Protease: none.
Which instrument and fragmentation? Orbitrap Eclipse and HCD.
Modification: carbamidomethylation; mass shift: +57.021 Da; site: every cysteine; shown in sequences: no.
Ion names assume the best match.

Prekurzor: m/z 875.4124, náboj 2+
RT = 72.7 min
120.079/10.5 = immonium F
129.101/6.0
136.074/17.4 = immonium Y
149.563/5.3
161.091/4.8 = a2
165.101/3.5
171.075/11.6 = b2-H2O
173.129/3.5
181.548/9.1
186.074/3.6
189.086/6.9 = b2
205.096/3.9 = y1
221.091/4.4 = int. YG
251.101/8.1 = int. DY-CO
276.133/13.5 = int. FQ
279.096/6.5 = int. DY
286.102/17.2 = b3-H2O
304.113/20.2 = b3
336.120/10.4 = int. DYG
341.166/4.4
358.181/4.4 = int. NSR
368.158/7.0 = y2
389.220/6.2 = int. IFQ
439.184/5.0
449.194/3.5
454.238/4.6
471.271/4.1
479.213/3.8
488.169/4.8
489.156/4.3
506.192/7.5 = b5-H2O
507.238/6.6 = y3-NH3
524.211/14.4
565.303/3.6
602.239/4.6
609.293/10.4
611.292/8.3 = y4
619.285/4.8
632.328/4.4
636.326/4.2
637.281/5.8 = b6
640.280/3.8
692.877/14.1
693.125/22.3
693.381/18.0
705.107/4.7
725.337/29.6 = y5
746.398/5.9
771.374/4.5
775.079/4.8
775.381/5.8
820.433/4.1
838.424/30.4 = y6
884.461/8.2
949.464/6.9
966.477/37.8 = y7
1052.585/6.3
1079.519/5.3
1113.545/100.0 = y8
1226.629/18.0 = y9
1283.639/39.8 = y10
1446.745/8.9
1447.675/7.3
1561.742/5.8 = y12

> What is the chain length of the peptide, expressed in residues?
Its length is 14 residues.

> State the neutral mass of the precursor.
Evaluating 2 × (m/z − 1.00728) gives 1748.810 Da.

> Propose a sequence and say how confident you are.
- STDYGIFQINSRYW (99%)

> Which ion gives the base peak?
At m/z 1113.545 the ion is y8, which denotes the last 8 residues (FQINSRYW), charge 1+.

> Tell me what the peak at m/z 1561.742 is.
m/z 1561.742, ion y12, the last 12 residues (DYGIFQINSRYW), charge 1+.

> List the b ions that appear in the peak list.
b2, b3 and b6.

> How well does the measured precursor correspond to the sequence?
Referenced to the computed m/z of 875.4152, the error is -3.2 ppm.